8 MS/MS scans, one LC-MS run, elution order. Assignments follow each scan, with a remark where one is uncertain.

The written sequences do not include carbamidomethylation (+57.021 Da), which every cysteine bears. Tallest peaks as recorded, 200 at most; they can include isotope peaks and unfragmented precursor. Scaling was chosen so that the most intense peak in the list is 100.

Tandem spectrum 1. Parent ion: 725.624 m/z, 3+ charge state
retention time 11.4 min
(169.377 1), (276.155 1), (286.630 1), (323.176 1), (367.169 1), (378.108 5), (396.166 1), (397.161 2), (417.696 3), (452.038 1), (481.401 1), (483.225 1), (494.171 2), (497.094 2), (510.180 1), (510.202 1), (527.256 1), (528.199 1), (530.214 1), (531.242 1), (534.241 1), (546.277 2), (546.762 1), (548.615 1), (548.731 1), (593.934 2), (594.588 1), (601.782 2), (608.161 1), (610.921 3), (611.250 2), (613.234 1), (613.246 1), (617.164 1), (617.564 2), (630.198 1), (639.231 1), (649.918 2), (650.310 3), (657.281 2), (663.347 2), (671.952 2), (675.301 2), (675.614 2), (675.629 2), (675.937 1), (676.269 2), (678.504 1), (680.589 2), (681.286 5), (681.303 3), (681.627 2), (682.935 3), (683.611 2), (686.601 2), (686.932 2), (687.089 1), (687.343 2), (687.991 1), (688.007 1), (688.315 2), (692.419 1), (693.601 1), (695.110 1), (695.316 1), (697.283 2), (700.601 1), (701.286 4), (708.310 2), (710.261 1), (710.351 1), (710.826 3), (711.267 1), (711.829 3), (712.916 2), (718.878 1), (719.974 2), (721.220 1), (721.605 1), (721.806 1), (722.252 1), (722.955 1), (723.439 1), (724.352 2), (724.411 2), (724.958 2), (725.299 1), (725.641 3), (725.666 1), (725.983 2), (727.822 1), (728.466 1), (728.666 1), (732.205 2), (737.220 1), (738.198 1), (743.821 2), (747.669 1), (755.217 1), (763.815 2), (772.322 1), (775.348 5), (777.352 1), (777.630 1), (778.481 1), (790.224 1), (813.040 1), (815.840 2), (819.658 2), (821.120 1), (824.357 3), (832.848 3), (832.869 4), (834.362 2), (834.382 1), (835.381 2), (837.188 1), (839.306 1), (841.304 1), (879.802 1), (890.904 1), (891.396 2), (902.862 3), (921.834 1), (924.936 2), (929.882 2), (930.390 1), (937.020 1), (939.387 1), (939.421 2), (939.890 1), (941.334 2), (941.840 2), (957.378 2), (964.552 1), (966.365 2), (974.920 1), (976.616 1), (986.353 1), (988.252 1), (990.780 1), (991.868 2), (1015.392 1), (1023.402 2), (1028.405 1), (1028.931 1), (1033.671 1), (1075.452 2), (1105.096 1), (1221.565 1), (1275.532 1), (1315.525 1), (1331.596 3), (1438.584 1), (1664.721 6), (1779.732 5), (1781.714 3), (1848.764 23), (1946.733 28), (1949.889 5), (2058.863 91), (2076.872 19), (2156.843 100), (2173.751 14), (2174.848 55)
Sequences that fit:
1) EHEEPTTSEMAEETYS(ph)PK (45%)
2) EHEEPTTSEMAEETY(ph)SPK (35%)
3) EHEEPTTSEMAEET(ph)YSPK (10%)
Localization is not certain.
Peak identities (top candidate): 657.28 (y5-H2O), 676.27 (y11++), 824.36 (b7), 966.37 (b16++), 1779.73 (y15)

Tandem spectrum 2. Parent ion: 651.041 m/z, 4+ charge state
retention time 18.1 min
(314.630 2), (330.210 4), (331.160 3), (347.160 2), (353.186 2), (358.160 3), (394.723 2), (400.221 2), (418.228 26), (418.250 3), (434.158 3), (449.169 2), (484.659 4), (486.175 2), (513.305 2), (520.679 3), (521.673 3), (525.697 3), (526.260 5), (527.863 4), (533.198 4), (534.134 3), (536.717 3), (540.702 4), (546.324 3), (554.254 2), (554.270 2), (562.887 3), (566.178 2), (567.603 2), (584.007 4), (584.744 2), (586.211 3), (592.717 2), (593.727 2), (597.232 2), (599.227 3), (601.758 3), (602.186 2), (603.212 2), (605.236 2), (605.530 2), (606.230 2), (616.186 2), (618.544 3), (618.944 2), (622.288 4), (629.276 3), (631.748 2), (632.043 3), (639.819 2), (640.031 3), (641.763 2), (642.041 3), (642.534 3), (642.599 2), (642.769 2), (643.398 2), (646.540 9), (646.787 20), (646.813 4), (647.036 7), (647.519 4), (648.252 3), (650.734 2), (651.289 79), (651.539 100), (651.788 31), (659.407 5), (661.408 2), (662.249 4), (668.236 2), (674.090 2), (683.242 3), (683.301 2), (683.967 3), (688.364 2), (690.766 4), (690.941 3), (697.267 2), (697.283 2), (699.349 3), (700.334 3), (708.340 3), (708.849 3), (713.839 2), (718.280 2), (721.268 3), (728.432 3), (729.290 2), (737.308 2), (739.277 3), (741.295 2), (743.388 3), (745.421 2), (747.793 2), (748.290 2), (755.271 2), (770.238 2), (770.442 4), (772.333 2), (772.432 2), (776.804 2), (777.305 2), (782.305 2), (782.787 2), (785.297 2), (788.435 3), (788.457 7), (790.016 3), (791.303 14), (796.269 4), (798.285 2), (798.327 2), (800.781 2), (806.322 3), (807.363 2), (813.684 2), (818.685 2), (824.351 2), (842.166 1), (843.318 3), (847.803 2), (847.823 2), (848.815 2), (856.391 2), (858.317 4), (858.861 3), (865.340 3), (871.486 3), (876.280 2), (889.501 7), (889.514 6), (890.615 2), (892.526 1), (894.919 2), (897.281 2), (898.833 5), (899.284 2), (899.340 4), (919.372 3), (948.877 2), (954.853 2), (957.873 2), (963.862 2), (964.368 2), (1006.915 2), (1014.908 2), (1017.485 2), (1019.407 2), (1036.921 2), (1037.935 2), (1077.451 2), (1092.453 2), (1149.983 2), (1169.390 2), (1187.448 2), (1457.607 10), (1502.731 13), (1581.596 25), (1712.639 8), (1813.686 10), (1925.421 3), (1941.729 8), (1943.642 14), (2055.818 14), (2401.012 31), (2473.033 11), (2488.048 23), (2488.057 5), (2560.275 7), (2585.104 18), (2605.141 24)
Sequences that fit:
1) LSSEHY(ph)SSQSHGNSMTELKPSSK (95%)
Peak identities: 330.21 (y6++), 394.72 (y7++), 400.22 (y4-H2O), 418.23 (y4), 449.17 (internal SMTE), 486.18 (b8++), 526.26 (a5), 527.86 (b14+++), 546.32 (y5), 554.25 (b5), 605.24 (b16+++), 639.82 (y12++), 646.54 (precursor-H2O++++), 646.79 (precursor-NH3++++), 647.04 (precursor-NH3++++ iso1), 648.25 (b17+++), 659.41 (y6), 662.25 (b11++), 683.30 (y18+++), 690.77 (b12++), 699.35 (y13-H2O++), 708.34 (y13++), 739.28 (b13-NH3++), 747.79 (b13++), 748.29 (b13++ iso1), 770.44 (y7-H2O), 782.31 (b14-H2O++), 782.79 (b14-NH3++), 788.46 (y7), 790.02 (b21+++), 791.30 (b14++), 847.82 (b15-H2O++), 871.49 (y8-H2O), 889.50 (y8), 898.83 (b16-NH3++), 899.34 (b16-NH3++ iso1), 1019.41 (b18-H2O++), 1092.45 (b19++), 1502.73 (y14), 1581.60 (b14), 1712.64 (b15), 1813.69 (b16), 2055.82 (b18), 2401.01 (y21), 2488.05 (y22)

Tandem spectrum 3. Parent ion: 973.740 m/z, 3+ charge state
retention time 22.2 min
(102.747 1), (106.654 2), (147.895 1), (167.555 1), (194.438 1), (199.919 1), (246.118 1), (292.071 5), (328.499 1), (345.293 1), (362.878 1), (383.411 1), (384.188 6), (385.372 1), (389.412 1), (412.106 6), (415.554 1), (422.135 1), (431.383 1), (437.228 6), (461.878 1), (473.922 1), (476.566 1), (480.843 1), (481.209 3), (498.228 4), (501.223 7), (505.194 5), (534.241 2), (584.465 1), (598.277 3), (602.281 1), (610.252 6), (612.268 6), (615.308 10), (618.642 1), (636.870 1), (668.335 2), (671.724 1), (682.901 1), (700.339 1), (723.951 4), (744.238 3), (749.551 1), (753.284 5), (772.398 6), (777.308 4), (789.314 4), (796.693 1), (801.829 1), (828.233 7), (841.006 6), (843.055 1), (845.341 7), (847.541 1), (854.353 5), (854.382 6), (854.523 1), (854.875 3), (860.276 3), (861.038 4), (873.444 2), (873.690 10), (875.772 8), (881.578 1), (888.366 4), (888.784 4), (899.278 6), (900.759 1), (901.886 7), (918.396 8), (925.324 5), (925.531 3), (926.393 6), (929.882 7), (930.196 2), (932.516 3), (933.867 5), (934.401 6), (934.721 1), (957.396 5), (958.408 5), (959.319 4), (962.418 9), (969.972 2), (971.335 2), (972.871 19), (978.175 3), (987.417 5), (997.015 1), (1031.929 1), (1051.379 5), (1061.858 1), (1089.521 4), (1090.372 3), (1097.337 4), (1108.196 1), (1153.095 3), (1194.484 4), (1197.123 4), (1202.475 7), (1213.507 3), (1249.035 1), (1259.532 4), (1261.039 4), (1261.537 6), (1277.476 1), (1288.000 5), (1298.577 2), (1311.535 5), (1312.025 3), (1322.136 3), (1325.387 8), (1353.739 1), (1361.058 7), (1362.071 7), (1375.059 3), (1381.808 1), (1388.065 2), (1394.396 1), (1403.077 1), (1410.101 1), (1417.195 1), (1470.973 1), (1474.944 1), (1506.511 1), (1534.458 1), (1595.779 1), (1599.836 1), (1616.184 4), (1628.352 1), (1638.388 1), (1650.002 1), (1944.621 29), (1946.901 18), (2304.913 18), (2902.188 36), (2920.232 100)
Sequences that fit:
1) QATTNVYQVQTGS(ph)EY(ph)TDTSNHSSLK (40%)
2) QATTNVY(ph)QVQTGSEY(ph)TDTSNHSSLK (20%)
3) QATTNVYQVQT(ph)GSEY(ph)TDTSNHSSLK (20%)
4) another sequence or form (20%)
Localization is not certain.
Peak identities (top candidate): 384.19 (b4-H2O), 437.23 (y8++), 498.23 (b5-H2O), 598.28 (b6-NH3), 615.31 (b6), 668.34 (y6-NH3), 772.40 (y7), 873.44 (y8), 958.41 (y17-H3PO4++), 1089.52 (y10), 1194.48 (b21-H3PO4++), 1202.48 (y20++), 1259.53 (y21++), 1261.04 (y22-H3PO4++), 1261.54 (y22-H3PO4++ iso1), 2304.91 (y19)

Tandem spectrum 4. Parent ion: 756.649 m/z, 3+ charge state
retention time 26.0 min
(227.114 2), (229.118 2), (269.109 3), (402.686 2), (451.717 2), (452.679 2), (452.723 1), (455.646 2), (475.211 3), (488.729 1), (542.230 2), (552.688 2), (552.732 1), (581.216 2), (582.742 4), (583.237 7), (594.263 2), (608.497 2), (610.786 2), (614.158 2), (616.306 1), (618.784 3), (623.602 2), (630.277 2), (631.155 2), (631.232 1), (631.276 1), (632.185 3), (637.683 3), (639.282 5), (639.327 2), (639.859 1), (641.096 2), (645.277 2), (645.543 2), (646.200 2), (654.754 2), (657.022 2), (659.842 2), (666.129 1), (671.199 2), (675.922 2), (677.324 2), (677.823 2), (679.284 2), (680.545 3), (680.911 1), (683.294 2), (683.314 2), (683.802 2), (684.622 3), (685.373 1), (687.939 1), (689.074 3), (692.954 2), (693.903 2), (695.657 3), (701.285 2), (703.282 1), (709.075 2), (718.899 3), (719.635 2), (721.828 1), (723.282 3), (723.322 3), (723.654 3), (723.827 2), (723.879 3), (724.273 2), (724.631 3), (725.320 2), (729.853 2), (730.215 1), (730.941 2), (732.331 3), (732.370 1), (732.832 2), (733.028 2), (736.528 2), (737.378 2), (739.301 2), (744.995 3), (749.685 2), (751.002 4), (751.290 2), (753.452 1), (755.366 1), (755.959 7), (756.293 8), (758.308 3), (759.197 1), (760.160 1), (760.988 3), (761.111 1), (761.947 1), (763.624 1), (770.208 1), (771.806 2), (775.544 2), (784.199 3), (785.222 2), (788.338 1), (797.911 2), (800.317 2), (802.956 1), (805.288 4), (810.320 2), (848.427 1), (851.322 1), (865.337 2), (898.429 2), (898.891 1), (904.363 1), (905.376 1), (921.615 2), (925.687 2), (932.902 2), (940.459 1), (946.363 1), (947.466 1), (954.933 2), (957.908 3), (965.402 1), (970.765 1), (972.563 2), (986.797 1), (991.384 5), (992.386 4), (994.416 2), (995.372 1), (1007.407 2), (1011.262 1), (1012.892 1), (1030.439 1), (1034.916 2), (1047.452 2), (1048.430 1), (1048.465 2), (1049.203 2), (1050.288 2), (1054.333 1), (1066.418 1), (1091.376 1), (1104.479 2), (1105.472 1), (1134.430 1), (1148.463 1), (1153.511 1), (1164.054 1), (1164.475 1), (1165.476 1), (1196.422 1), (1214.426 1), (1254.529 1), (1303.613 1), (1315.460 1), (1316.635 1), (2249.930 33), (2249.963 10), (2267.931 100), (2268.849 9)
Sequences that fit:
1) ESHGKPGEY(ph)VLSVY(ph)SDGQR (90%)
Peak identities: 402.69 (b8-H2O++), 452.68 (y7++), 552.73 (y9++), 582.74 (b10++), 630.28 (b11-H2O++), 639.28 (b11++), 684.62 (y17+++), 723.32 (b13-H2O++), 723.83 (b13-H2O++ iso1), 732.33 (b13++), 732.83 (b13++ iso1), 805.29 (y6), 865.34 (y14++), 904.36 (y7), 946.36 (b16-NH3++), 957.91 (y16++), 991.38 (y8), 992.39 (y8 iso1), 1104.48 (y9), 1164.48 (b10), 2267.93 (precursor)

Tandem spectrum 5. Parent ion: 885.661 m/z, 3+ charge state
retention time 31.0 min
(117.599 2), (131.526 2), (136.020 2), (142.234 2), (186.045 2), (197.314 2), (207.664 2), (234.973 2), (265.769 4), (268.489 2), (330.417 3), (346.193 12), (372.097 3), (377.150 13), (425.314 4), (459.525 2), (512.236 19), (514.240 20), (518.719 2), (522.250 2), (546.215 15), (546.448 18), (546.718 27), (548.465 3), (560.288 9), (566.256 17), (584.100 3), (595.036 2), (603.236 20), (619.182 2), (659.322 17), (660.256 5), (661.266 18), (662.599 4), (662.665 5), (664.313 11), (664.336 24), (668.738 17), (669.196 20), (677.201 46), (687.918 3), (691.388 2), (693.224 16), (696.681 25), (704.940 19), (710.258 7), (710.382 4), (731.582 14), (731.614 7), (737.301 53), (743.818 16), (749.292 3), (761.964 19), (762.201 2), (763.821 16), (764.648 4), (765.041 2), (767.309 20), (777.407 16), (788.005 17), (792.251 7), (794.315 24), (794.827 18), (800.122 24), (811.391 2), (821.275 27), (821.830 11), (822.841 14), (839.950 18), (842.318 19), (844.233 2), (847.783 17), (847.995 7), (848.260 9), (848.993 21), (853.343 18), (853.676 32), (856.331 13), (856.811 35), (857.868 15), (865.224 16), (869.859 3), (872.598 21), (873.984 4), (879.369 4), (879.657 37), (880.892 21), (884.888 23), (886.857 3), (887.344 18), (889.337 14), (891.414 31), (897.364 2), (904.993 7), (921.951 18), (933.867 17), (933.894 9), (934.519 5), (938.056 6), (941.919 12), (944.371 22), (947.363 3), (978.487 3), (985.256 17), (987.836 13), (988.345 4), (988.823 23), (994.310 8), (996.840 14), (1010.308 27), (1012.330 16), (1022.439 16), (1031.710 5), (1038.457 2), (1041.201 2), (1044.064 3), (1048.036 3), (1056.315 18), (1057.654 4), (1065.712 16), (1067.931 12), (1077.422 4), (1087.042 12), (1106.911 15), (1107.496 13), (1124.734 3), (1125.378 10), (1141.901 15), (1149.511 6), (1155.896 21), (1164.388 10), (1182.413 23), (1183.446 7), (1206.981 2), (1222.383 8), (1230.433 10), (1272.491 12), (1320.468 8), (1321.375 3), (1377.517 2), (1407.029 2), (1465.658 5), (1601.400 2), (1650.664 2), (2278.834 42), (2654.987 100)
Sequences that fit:
1) GFGDGY(ph)NGYGGGPGGGNFGGSPGY(ph)GGGR (50%)
2) GFGDGY(ph)NGYGGGPGGGNFGGS(ph)PGYGGGR (40%)
Localization is not certain.
Peak identities (top candidate): 377.15 (b4), 546.22 (y11++), 603.24 (y12++), 660.26 (y14++), 677.20 (b6), 737.30 (y16++), 794.32 (y18++), 822.84 (y19++), 848.26 (b8), 879.66 (precursor-H2O+++), 887.34 (y9), 944.37 (y10), 994.31 (b9-NH3), 1125.38 (b11), 1164.39 (b12-H2O), 1182.41 (b12), 2278.83 (y24), 2654.99 (precursor)

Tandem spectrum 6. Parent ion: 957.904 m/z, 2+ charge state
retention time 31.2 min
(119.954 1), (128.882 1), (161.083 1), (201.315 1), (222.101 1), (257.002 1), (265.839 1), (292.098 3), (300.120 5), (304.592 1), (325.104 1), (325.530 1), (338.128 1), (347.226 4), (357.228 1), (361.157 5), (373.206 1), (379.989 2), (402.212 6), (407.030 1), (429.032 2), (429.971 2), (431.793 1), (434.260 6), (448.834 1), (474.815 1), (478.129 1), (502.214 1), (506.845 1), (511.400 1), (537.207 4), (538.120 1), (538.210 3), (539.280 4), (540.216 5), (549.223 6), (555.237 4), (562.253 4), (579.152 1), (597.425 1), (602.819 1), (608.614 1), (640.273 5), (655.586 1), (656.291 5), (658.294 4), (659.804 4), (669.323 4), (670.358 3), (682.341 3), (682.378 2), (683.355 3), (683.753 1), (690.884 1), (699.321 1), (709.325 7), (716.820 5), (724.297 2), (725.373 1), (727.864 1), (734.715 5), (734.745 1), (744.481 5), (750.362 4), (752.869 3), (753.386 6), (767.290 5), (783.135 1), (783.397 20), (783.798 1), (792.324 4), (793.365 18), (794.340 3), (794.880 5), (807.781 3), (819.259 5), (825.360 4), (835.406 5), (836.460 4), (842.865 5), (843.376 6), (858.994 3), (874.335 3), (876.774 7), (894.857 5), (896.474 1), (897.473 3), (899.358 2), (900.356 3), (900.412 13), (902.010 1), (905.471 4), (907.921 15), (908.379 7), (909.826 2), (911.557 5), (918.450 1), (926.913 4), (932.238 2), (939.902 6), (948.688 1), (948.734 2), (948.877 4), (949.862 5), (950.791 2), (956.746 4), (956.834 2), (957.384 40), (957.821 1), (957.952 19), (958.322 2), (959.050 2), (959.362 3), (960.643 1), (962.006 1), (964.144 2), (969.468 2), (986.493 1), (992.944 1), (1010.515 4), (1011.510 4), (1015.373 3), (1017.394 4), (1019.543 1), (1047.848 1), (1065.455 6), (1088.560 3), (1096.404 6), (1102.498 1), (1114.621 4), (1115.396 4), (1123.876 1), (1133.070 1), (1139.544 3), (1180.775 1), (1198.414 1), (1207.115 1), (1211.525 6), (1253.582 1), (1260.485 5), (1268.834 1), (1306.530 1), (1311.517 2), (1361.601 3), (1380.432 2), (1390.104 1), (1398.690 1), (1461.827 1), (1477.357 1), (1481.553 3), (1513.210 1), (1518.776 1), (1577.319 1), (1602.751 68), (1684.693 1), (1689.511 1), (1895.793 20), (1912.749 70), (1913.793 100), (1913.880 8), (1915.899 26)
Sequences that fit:
1) ETSFGS(ph)SENITM(ox)TSLSK (45%)
2) ETSFGSS(ph)ENITM(ox)TSLSK (40%)
3) another sequence or form (15%)
Localization is not certain.
Peak identities (top candidate): 300.12 (b3-H2O), 347.23 (y3), 434.26 (y4), 682.34 (y6), 750.36 (y14-H3PO4++), 783.40 (y7), 842.87 (y15++), 896.47 (y8), 1010.52 (y9), 1011.51 (y9 iso1), 1115.40 (b10-NH3), 1139.54 (y10), 1481.55 (b13), 1684.69 (y15)

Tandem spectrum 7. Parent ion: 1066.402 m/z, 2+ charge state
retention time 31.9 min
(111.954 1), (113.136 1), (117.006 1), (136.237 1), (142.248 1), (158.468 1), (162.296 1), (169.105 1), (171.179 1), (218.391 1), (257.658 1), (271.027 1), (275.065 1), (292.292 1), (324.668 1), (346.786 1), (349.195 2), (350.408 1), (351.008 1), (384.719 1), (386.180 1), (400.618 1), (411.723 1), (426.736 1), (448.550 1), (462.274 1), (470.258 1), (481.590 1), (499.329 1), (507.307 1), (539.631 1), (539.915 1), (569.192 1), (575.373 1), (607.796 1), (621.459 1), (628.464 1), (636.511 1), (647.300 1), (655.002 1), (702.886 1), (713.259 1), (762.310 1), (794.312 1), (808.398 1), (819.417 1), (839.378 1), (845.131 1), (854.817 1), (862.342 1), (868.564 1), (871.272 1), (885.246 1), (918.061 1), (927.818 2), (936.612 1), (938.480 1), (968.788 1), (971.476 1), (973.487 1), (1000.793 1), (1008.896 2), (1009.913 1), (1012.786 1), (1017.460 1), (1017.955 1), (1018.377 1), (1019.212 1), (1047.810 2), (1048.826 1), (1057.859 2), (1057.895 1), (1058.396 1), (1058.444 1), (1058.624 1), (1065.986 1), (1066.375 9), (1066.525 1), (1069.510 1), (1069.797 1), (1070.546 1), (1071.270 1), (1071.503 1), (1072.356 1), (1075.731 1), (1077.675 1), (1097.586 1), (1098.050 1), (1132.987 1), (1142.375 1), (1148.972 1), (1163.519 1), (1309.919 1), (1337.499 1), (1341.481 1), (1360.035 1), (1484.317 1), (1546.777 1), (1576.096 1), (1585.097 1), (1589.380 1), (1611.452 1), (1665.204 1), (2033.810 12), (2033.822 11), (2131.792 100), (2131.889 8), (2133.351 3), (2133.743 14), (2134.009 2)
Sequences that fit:
1) NDREY(ph)DS(ph)GDTDEIIAMK (35%)
2) NDREYDS(ph)GDT(ph)DEIIAMK (35%)
3) NDREY(ph)DSGDT(ph)DEIIAMK (15%)
Localization is not certain.
Peak identities (top candidate): 349.20 (y3), 386.18 (b3), 462.27 (y4), 819.42 (y7), 927.82 (b15++), 1057.90 (precursor-NH3++), 1058.40 (precursor-NH3++ iso1), 2131.79 (precursor)

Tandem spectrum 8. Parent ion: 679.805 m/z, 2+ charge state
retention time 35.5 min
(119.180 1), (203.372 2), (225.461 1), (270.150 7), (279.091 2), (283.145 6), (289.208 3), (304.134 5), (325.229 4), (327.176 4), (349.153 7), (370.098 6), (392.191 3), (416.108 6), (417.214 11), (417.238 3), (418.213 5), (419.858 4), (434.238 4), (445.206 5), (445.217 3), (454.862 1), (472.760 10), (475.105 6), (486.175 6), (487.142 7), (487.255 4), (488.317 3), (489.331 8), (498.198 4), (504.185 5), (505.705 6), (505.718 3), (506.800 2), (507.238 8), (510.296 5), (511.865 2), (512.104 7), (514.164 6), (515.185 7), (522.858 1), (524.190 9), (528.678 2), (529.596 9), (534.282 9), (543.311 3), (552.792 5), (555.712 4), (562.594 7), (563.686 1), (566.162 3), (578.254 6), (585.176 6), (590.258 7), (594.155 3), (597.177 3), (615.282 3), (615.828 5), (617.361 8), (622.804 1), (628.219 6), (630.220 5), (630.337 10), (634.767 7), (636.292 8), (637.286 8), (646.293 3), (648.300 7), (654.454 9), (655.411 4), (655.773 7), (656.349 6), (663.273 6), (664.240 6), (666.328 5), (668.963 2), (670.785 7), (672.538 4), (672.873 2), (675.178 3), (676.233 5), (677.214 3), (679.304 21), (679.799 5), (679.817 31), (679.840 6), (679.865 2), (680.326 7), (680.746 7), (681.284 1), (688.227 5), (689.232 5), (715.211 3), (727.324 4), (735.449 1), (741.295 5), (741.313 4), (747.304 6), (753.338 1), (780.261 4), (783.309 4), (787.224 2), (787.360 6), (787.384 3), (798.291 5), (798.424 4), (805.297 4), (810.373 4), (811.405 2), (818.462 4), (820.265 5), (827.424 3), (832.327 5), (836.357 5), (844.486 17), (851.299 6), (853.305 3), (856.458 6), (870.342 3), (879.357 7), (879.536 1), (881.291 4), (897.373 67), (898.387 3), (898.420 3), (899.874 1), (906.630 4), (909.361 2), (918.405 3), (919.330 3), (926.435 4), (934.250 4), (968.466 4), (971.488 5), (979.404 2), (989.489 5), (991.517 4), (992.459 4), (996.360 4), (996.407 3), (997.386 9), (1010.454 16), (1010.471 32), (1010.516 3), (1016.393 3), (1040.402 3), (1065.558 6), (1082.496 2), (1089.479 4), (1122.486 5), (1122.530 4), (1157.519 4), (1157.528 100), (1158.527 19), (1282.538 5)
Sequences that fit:
1) SNFIYGSY(ph)LSK (60%)
2) SNFIY(ph)GSYLSK (35%)
Localization is not certain.
Peak identities (top candidate): 349.15 (b3), 445.21 (b4-NH3), 590.26 (y4), 636.29 (y10++), 879.36 (y7-H2O), 897.37 (y7), 992.46 (y8-H2O), 1010.45 (y8), 1157.53 (y9), 1158.53 (y9 iso1)

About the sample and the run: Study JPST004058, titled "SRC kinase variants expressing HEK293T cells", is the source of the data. The sample originates from Homo sapiens. Recorded for this sample: strain: HEK293T; material: cell lysate; extract: TiO2 phosphopeptide enrichment. Proteolysis was carried out with trypsin.